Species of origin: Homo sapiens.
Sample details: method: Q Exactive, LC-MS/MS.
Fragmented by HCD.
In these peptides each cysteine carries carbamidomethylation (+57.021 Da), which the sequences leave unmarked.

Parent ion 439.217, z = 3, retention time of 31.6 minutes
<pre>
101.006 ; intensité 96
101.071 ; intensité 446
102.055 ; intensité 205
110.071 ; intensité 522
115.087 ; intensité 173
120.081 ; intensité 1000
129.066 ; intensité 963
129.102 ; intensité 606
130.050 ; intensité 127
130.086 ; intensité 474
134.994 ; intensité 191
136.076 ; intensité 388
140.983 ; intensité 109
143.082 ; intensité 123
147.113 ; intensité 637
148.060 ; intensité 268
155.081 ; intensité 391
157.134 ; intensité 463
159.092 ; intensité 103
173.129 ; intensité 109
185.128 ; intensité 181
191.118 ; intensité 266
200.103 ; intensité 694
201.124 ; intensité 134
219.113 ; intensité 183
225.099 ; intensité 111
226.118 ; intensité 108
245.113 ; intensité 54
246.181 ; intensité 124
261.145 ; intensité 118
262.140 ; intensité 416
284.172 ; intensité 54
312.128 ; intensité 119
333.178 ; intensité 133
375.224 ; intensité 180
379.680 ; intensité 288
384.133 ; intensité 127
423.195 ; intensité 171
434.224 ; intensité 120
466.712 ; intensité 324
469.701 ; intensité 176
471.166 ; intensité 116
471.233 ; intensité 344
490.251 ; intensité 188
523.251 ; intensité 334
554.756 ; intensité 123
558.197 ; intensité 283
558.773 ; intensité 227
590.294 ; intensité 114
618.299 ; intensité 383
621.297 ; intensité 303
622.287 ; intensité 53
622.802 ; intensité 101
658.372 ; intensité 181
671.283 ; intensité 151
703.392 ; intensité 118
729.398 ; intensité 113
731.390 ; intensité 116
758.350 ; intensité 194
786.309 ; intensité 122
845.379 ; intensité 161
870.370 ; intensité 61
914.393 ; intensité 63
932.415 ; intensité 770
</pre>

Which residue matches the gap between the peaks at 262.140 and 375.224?
gap=113.084; residue=leucine or isoleucine (L/I); residue mass=113.084

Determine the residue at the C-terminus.
The residue is lysine (K).

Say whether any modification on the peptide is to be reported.
No.

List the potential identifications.
- AGAAISSHMDIDK (prob. 99%)

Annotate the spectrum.
147.113 [y(1)]; 262.140 [y(2)]; 375.224 [y(3)]; 490.251 [y(4)]; 621.297 [y(5)]; 758.350 [y(6)]; 379.680 [y(6)++]; 845.379 [y(7)]; 423.195 [y(7)++]; 932.415 [y(8)]; 466.712 [y(8)++]; 523.251 [y(9)++]; 558.773 [y(10)++]; 622.802 [y(12)++]; 129.066 [b(2)]; 200.103 [b(3)]; 129.102 [y(1)-H2O]; 130.086 [y(1)-NH3]; 245.113 [y(2)-NH3]; 101.071 [a(2)]; 115.087 [AA-CO internal]; 143.082 [AA internal]; 157.134 [AI-CO internal]; 173.129 [IS-CO internal]; 185.128 [AI internal]; 201.124 [IS internal]; 225.099 [SH internal]; 312.128 [SSH internal]; 384.133 [HMD internal]; 471.166 [SHMD internal]; 110.071 [Imm-H]